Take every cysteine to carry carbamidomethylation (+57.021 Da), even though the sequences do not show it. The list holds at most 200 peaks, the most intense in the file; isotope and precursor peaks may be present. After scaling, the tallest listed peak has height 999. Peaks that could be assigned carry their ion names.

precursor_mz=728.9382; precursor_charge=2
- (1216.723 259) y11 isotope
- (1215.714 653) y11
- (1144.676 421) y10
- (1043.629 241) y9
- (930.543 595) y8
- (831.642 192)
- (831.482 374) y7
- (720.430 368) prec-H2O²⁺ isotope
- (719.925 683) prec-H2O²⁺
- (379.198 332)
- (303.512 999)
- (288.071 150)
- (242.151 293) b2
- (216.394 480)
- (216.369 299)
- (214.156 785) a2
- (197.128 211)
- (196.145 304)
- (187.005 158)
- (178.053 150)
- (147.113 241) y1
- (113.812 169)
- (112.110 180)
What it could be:
- QIATLVELSELLK (confident, 99%)
Error: +4.8 ppm
Share of listed intensity explained: 58%
Backbone bonds with an ion: 6 of 12
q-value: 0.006

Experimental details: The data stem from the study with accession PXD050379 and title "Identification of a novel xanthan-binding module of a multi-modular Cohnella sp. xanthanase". Sample origin: Cohnella sp. Sample conditions: strain: 56 VKM B-36720; genome: JAZDQE000000000; material: culture supernatant (secretome); extract: in-gel tryptic digest. The peptides come from proteins digested with trypsin. Spectra from Q Exactive HF, fragmentation method HCD.